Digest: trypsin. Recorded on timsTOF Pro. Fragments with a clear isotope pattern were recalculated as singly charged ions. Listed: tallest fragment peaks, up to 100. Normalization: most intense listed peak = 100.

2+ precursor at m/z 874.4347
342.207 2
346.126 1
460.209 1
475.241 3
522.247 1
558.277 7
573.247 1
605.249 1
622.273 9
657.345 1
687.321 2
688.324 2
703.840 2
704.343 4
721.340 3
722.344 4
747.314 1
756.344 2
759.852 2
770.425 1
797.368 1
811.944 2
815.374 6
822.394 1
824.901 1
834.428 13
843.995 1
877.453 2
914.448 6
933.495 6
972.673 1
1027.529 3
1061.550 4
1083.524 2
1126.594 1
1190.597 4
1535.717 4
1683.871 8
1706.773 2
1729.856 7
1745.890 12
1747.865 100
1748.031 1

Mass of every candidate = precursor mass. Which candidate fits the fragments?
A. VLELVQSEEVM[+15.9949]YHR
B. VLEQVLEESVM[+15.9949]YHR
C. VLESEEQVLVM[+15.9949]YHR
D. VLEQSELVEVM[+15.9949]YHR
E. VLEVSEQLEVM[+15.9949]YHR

Option C: VLESEEQVLVM[+15.9949]YHR.

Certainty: very high
Ions assigned:
ion	m/z
y3+	475.241
y4+	622.273
y5+	721.340
y6+	834.428
y7+	933.495
y8+	1061.550
y9+	1190.597
y11++	703.840
y12+	1535.717
y13++	824.901
b3+	342.207
b5+	558.277
b6+	687.321
b7+	815.374
b8+	914.448
b9+	1027.529
b10+	1126.594
y4-NH3+	605.249
y5-CH4SO+	657.345
y6-CH4SO+	770.425
y12-NH3++	759.852
b7-H2O+	797.368
p+	1747.865
internal-ESE	346.126